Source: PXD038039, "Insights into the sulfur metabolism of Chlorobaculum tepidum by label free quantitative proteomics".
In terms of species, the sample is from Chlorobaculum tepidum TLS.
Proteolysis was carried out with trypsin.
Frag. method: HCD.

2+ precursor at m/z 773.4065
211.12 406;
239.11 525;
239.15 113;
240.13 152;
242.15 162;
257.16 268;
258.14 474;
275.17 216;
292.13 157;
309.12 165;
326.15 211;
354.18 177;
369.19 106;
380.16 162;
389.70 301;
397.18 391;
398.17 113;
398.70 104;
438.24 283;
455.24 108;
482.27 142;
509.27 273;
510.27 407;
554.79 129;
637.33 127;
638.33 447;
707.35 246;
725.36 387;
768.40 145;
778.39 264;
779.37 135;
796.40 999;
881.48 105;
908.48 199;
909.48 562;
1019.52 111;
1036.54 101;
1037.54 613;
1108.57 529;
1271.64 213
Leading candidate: QQS(-h2o)ALQSAIQAYQK [very likely, 85%]
Modifications: dehydration on S3 | Backbone bonds with an ion: 10 of 13 | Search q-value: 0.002 | Protein match: Outer membrane protein OmpH (ompH, Q8KFR8) | Protein positions: 83-96 | Species: Chlorobaculum tepidum | Measured neutral mass: 1544.798 Da | Stretches of unproven order: Q1-S3, Q13-K14
Assigned peaks:
211.12 406 <unassigned>;
239.11 525 <b2-H2O>;
239.15 113 <unassigned>;
240.13 152 <unassigned>;
242.15 162 <LQ internal>;
257.16 268 <y2-H2O>;
258.14 474 <y2-NH3>;
275.17 216 <y2>;
292.13 157 <YQ internal>;
309.12 165 <b3-NH3>;
326.15 211 <b3>;
354.18 177 <unassigned>;
369.19 106 <a4>;
380.16 162 <b4-NH3>;
389.70 301 <unassigned>;
397.18 391 <b4>;
398.17 113 <unassigned>;
398.70 104 <unassigned>;
438.24 283 <y3>;
455.24 108 <unassigned>;
482.27 142 <a5>;
509.27 273 <y4>;
510.27 407 <b5>;
554.79 129 <unassigned>;
637.33 127 <y5>;
638.33 447 <b6>;
707.35 246 <b7-H2O>;
725.36 387 <b7>;
768.40 145 <a8>;
778.39 264 <b8-H2O>;
779.37 135 <b8-NH3>;
796.40 999 <b8>;
881.48 105 <a9>;
908.48 199 <y8>;
909.48 562 <b9>;
1019.52 111 <b10-H2O>;
1036.54 101 <y9>;
1037.54 613 <b10>;
1108.57 529 <b11>;
1271.64 213 <b12>